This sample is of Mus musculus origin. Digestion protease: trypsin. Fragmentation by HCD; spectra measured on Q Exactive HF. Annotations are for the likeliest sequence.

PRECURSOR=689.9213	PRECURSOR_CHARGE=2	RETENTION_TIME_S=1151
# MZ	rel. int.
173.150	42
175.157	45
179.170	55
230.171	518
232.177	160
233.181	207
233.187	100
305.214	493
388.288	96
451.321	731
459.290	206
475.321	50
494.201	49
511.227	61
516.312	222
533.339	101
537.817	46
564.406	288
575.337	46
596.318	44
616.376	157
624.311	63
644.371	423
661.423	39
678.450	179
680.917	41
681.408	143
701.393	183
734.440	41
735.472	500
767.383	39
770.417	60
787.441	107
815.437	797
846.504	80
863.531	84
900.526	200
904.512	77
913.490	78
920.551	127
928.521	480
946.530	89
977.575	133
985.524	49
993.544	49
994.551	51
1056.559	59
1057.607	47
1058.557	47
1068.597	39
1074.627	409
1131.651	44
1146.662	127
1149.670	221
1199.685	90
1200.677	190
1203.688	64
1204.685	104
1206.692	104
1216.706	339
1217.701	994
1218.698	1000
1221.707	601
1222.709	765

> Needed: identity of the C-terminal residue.
That is lysine (K).

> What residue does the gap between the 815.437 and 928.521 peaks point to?
The gap comes to 113.084. The residue that fits is leucine or isoleucine (L/I), residue mass 113.084.

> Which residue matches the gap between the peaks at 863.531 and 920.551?
The step is 57.020; glycine (G) has residue mass 57.021 and matches it.

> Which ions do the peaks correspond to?
451.321: y1+
564.406: y2+
678.450: y3+
735.472: y4+
863.531: y5+
920.551: y6+
977.575: y7+
459.290: b2+
516.312: b3+
644.371: b4+
701.393: b5+
815.437: b6+
928.521: b7+
661.423: y3-NH3+
846.504: y5-NH3+
616.376: a4+
787.441: a6+
900.526: a7+
680.917: parent-H2O++
681.408: parent-NH3++
305.214: cleaved tag

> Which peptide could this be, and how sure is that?
(+304.21)-PGGQGNIK(+304.21)
Match confidence: fairly high, 90%

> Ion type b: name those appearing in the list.
b2, b3, b4, b5, b6 and b7.